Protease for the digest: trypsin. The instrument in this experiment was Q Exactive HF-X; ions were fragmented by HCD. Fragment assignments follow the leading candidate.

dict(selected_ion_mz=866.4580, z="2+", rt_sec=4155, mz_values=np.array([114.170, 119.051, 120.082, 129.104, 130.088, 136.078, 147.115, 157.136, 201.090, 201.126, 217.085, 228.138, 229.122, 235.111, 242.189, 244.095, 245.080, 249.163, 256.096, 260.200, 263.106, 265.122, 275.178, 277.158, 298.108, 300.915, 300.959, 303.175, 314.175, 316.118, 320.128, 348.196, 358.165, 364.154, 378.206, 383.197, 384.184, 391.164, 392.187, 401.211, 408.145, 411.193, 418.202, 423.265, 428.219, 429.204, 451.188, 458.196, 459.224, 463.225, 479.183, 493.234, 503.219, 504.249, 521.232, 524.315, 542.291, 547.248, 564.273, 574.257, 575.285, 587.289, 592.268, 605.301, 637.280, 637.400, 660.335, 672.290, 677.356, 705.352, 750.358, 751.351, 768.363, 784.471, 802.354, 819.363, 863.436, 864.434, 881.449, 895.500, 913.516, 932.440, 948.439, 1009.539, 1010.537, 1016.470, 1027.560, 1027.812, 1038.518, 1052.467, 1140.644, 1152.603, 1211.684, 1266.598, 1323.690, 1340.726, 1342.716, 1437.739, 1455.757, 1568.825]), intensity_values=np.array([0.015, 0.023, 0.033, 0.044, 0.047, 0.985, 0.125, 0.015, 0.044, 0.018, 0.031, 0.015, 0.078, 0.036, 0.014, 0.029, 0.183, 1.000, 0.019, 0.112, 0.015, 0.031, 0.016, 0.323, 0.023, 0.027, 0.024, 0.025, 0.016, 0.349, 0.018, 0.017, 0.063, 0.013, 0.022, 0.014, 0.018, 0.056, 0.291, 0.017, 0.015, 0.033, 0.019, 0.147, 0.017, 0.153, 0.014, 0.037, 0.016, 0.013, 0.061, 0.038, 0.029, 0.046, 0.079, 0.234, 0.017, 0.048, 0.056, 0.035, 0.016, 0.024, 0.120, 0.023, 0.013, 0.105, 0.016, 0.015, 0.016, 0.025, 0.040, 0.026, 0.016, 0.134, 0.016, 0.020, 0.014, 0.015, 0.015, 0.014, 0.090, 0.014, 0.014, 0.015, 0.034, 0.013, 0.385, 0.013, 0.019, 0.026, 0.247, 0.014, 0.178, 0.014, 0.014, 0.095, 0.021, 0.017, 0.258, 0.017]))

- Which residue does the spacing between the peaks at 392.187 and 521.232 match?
  The interval measures 129.045 and matches glutamate (E), residue mass 129.043.

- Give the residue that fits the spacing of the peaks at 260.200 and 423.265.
  The step is 163.065; tyrosine (Y) has residue mass 163.063 and matches it.

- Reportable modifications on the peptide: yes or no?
  The answer is no.

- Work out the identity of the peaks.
  - y1, 147.115
- y2, 260.200
- y3, 423.265
- y4, 524.315
- y5, 637.400
- y6, 784.471
- y7, 913.516
- y8, 1027.560
- y9, 1140.644
- y10, 1211.684
- y11, 1340.726
- y12, 1455.757
- b2, 277.158
- b3, 392.187
- b4, 521.232
- b5, 592.268
- b6, 705.352
- b8, 948.439
- y1-H2O, 129.104
- y1-NH3, 130.088
- y2-H2O, 242.189
- y7-H2O, 895.500
- y8-H2O, 1009.539
- y8-NH3, 1010.537
- y11-NH3, 1323.690
- y12-H2O, 1437.739
- b4-H2O, 503.219
- b5-H2O, 574.257
- a2, 249.163
- a4, 493.234
- a5, 564.273
- a6, 677.356
- internal EA, 201.090
- internal LD-CO, 201.126
- internal DE-CO, 217.085
- internal IN, 228.138
- internal LD, 229.122
- internal NE, 244.095
- internal DE, 245.080
- internal TY, 265.122
- internal DEA-H2O, 298.108
- internal EAI, 314.175
- internal DEA, 316.118
- internal LDE, 358.165
- internal LTY, 378.206
- internal NEF, 391.164
- internal EAIN, 428.219
- internal LDEA, 429.204
- internal INEF, 504.249
- imm. F, 120.082
- imm. Y, 136.078

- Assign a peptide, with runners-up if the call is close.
  1. YLDEAINEFLTYLK (confidence 0.99)

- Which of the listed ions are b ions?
  b2, b3, b4, b5, b6 and b8.

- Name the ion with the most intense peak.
  The ion a2 accounts for m/z 249.163: the first 2 residues (YL), charge 1+, minus CO.

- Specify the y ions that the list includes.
  y1, y2, y3, y4, y5, y6, y7, y8, y9, y10, y11 and y12.